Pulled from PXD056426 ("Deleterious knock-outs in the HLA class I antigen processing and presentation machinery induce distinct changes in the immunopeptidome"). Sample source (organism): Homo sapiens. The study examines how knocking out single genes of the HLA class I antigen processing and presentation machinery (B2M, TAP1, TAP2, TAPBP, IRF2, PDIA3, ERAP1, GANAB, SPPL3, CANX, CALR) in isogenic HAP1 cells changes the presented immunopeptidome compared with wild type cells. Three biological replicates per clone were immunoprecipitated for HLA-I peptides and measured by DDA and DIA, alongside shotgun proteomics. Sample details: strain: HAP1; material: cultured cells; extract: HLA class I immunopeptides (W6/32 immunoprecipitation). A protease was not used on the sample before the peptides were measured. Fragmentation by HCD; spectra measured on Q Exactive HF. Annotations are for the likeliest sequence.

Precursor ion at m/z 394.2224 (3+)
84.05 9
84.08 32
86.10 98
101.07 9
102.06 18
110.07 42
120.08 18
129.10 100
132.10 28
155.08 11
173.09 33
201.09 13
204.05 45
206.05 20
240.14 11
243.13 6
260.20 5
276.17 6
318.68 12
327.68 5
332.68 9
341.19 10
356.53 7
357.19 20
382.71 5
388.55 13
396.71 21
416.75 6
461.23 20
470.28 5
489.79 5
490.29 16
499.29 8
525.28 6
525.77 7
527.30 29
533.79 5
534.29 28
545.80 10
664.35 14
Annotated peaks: 132.10 is y1; 260.20 is y2; 327.68 is y5++; 357.19 is b3; 470.28 is b4; 527.30 is b5; 664.35 is b6; 332.68 is b6++; 396.71 is b7++; 461.23 is b8++; 525.28 is b9++; 499.29 is y4-H2O; 388.55 is precursor-NH3+++; 173.09 is internal-EA-CO; 201.09 is internal-EA; 84.05 is imm. E-H2O; 84.08 is imm. K-NH3; 86.10 is imm. L/I; 101.07 is imm. Q; 102.06 is imm. E; 110.07 is imm. H
Rank 1: REALGHQEKL (99%)
Modified residues: none
Molecular formula: C50H85N17O16
Calculated mass: 1179.6360 Da
Protein match: mRNA export factor GLE1 (GLE1, Q53GS7)
Location: 196-205
Taxon: Homo sapiens
Residues whose order the peaks leave open: R1-A3